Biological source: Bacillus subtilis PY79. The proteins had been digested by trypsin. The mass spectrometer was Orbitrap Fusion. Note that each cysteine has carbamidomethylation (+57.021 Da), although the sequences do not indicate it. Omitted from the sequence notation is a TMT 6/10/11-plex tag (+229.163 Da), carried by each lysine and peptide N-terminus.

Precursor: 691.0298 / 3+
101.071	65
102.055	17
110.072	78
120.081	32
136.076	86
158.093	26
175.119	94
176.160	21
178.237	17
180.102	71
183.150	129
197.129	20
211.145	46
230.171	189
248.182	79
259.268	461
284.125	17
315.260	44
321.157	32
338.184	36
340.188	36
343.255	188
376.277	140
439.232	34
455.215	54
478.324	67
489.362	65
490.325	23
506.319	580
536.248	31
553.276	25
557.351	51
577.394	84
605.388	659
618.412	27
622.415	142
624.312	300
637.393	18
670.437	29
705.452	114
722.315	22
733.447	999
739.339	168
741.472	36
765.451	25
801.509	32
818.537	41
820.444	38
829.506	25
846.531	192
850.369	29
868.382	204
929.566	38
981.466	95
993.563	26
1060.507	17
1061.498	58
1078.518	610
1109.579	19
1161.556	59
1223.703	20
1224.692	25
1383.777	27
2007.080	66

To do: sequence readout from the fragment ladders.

The uncharged mass of the precursor at m/z 691.0298 (3+) is 2070.068 Da.

The y ions, taken from the C-terminus, build up from water plus a proton (19.018):
y1 175.119: +156.101 = R
y2 338.184: +163.065 = Y
y3 439.232: +101.048 = T
y4 553.276: +114.044 = N
y5 624.312: +71.036 = A
y6 739.339: +115.027 = D
y7 868.382: +129.043 = E
y8 981.466: +113.084 = L/I
y9 1078.518: +97.052 = P
Whole peptide (MH+) minus the last y ion: 992.56 = an unresolved gap

b series from the N-terminal end, starting value H+ (1.007):
b1 343.255: +342.248 = L/I with the terminal +229.16
b2 506.319: +163.064 = Y
b3 605.388: +99.069 = V
b4 733.447: +128.059 = Q
b5 846.531: +113.084 = L/I
b6 993.563: +147.032 = M(+15.99)

LYVQIM[Oxidation]PLEDANTYR is the matched peptide, and its calculated mass is 2070.066 Da. The mass differences alone cannot distinguish L from I.

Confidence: 0.99
Peak annotations: y1 = 175.12 | y2 = 338.18 | y3 = 439.23 | y4 = 553.28 | y5 = 624.31 | y6 = 739.34 | y7 = 868.38 | y8 = 981.47 | y9 = 1078.52 | b1 = 343.26 | b2 = 506.32 | b3 = 605.39 | b4 = 733.45 | b5 = 846.53 | b6 = 993.56 | y1-NH3 = 158.09 | y2-NH3 = 321.16 | y4-NH3 = 536.25 | y6-NH3 = 722.32 | y7-H2O = 850.37 | y9-H2O = 1060.51 | y9-NH3 = 1061.50 | y10-CH4SO = 1161.56 | b5-NH3 = 829.51 | b6-CH4SO = 929.57 | b10-CH4SO = 1383.78 | a1 = 315.26 | a2 = 478.32 | a3 = 577.39 | a4 = 705.45 | a5 = 818.54 | internal PL-CO = 183.15 | internal PL = 211.15 | internal PLE = 340.19 | internal PLED = 455.22 | imm Q = 101.07 | imm E = 102.06 | imm Y = 136.08 | cleaved tag = 230.17